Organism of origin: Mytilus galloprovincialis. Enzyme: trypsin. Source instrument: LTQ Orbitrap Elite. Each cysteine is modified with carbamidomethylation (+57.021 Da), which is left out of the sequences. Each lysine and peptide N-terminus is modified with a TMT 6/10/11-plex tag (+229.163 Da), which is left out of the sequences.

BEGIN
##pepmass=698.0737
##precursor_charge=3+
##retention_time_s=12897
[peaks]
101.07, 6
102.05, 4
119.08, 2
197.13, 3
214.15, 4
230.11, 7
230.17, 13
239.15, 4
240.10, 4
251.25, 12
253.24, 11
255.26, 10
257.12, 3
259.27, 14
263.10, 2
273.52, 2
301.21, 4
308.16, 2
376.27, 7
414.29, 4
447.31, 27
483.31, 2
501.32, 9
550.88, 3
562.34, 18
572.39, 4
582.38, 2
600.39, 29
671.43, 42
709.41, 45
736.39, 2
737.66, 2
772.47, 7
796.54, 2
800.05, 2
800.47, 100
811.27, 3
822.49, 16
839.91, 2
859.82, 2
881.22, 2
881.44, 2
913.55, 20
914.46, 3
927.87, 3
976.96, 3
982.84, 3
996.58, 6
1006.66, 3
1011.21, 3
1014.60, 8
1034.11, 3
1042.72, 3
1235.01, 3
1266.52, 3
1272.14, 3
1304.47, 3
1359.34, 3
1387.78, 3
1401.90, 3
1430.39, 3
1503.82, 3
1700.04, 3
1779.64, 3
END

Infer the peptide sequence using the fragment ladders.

The precursor at m/z 698.0737 with charge 3+ has a neutral mass of 2091.199 Da.

y ladder, read from the C-terminal end, beginning with water plus a proton (19.018):
y1 376.27: +357.25 = K(+229.16)
y2 447.31: +71.04 = A
y3 562.34: +115.03 = D
y4 709.41: +147.07 = F
y5 822.49: +113.08 = L/I
Subtracting the last y ion from MH+: 1269.72 = residues not identified by this step

b series, reading in from the N-terminus, initial value a proton (1.007):
b1 301.21: +300.20 = A with the terminal +229.16
b2 414.29: +113.08 = L/I
b3 501.32: +87.03 = S
b4 600.39: +99.07 = V
b5 671.43: +71.04 = A
b6 800.47: +129.04 = E
b7 913.55: +113.08 = L/I
b8 1014.60: +101.05 = T

Between the cleavages of b 1014.60 and y 822.49, by the precursor mass: 256.12 = maybe Q + Q

The steps fix ALSVAELT<gap 256.12>LFDAK, where a mass stands for residues that they leave open. L = Leu or Ile.

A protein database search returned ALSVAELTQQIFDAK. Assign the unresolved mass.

256.12 = QQ (calculated 256.117)
Calculated mass 2091.198 Da; observed 2091.199 Da.

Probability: 0.99
Annotation:
  376.27 y1
  447.31 y2
  562.34 y3
  709.41 y4
  822.49 y5
  301.21 b1
  414.29 b2
  501.32 b3
  600.39 b4
  671.43 b5
  800.47 b6
  913.55 b7
  1014.60 b8
  483.31 b3-H2O
  582.38 b4-H2O
  996.58 b8-H2O
  572.39 a4
  772.47 a6
  230.11 TQ internal
  257.12 QQ internal
  263.10 FD internal
  101.07 imm Q
  102.05 imm E
  230.17 cleaved tag